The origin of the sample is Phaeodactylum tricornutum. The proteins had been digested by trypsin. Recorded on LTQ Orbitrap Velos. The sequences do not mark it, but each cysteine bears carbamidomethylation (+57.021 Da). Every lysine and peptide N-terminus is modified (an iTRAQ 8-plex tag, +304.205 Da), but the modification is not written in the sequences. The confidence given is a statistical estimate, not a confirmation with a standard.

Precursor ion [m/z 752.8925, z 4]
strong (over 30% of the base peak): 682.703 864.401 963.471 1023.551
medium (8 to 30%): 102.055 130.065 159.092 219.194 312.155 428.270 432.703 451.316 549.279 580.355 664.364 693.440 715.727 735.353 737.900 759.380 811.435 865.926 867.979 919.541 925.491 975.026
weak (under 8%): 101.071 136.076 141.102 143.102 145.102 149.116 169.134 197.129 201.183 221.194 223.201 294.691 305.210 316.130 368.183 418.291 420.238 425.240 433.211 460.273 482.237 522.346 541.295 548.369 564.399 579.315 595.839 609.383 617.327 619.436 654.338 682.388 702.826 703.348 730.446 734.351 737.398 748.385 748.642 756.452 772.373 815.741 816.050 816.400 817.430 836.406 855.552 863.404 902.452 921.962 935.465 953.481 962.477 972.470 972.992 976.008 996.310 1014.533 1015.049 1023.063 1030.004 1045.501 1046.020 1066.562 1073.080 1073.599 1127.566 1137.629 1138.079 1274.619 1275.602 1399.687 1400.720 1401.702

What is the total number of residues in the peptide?
19 amino acid residues.

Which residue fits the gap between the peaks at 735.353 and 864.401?
That is a gap of 129.048, so it matches glutamate (E) (residue mass 129.043).

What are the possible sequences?
N[Deamidated]EWEVPVDLFFHRDPEELK, very high, 99%

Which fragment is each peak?
102.055 is imm E | 159.092 is imm W | 169.134 is int(VP-CO) | 197.129 is int(VP) | 305.210 is cleaved tag | 312.155 is int(PVD) | 316.130 is int(EW) | 420.238 is b1 | 425.240 is int(EVPV) | 451.316 is y1 | 460.273 is y5 2+ | 541.295 is y10 3+ | 549.279 is b2 | 564.399 is y2 | 595.839 is y7 2+ | 617.327 is y12 3+ | 664.364 is y8 2+ | 682.703 is y14 3+ | 693.440 is y3 | 715.727 is y15 3+ | 735.353 is b3 | 737.900 is y9 2+ | 748.385 is prec-H2O 4+ | 748.642 is prec-NH3 4+ | 811.435 is y10 2+ | 815.741 is b17 3+ | 836.406 is a4 | 864.401 is b4 | 867.979 is y11 2+ | 919.541 is y5 | 925.491 is y12 2+ | 963.471 is b5 | 975.026 is y13 2+ | 1014.533 is y14-H2O 2+ | 1015.049 is y14-NH3 2+ | 1023.551 is y14 2+ | 1045.501 is b14 2+ | 1073.080 is y15 2+ | 1274.619 is b8

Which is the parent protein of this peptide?
40S ribosomal protein SA (PTTT1_LOCUS25062, A0A8J9T479), residues 195 to 213.

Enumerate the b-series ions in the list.
b1, b2, b3, b4, b5, b8, b14 and b17.